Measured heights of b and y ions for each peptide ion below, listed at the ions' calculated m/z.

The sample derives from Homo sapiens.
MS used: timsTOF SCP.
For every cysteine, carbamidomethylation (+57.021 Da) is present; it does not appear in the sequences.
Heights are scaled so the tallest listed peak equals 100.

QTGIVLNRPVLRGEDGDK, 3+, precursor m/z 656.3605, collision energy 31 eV
319.161 | 72 y3+ / 400.219 | 46 b4+ / 434.188 | 44 y4+ / 441.761 | 72 b8++
543.283 | 39 y10++ / 563.231 | 54 y5+ / 620.252 | 56 y6+ / 678.355 | 100 y12++
734.897 | 88 y13++ / 767.447 | 99 b14++ / 784.431 | 74 y14++ / 853.471 | 38 b16++
869.484 | 54 y16++ / 910.984 | 46 b17++ / 920.008 | 62 y17++ / 1085.559 | 24 y10+

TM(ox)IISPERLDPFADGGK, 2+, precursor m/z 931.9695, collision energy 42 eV
261.156 | 72 y3+ / 376.183 | 100 y4+ / 447.220 | 87 y5+ / 475.258 | 51 b4+
691.341 | 25 y7+ / 1172.598 | 21 b10+

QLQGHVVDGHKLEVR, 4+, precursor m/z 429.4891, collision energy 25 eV
274.187 | 38 y2+ / 391.238 | 44 y6++ / 403.230 | 56 y3+ / 419.748 | 100 y7++
427.230 | 23 b4+ / 477.262 | 44 y8++ / 516.314 | 46 y4+ / 526.796 | 54 y9++
536.270 | 52 b10++ / 576.330 | 95 y10++ / 600.318 | 35 b11++ / 644.409 | 35 y5+
673.370 | 43 y12++ / 934.474 | 25 b9+ / 953.516 | 19 y8+

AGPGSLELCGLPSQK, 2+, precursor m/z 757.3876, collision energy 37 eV
283.140 | 27 b4+ / 362.203 | 17 y3+ / 370.172 | 22 b5+ / 459.256 | 100 y4+
483.256 | 32 b6+ / 572.340 | 23 y5+ / 612.299 | 40 b7+ / 629.362 | 82 y6+
725.383 | 42 b8+ / 789.392 | 32 y7+ / 885.413 | 19 b9+ / 902.476 | 60 y8+
942.435 | 6 b10+ / 1031.519 | 40 y9+ / 1055.519 | 52 b11+ / 1144.603 | 32 y10+
1152.572 | 17 b12+ / 1231.635 | 15 y11+ / 1288.657 | 11 y12+

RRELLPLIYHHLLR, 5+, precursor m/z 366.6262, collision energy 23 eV
278.172 | 61 b4++ / 334.714 | 100 b5++ / 338.206 | 46 y5++ / 383.240 | 64 b6++
401.287 | 52 y3+ / 419.738 | 53 y6++ / 439.782 | 51 b7++ / 442.252 | 5 b3+
538.346 | 70 y4+ / 675.405 | 37 y5+ / 878.557 | 11 b7+

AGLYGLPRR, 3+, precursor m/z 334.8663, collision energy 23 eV
242.150 | 87 b3+ / 381.224 | 52 y6++ / 428.273 | 50 y3+ / 437.767 | 78 y7++
466.277 | 100 y8++ / 575.319 | 5 b6+ / 598.378 | 31 y5+ / 761.442 | 46 y6+

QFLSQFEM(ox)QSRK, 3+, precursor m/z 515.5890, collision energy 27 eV
276.134 | 28 b2+ / 303.214 | 67 y2+ / 333.174 | 76 y5++ / 390.246 | 92 y3+
471.229 | 82 y7++ / 518.305 | 94 y4+ / 535.258 | 92 y8++ / 578.774 | 100 y9++
604.309 | 71 b5+ / 635.316 | 83 y10++ / 665.340 | 82 y5+ / 794.383 | 52 y6+
941.451 | 37 y7+ / 1156.542 | 23 y9+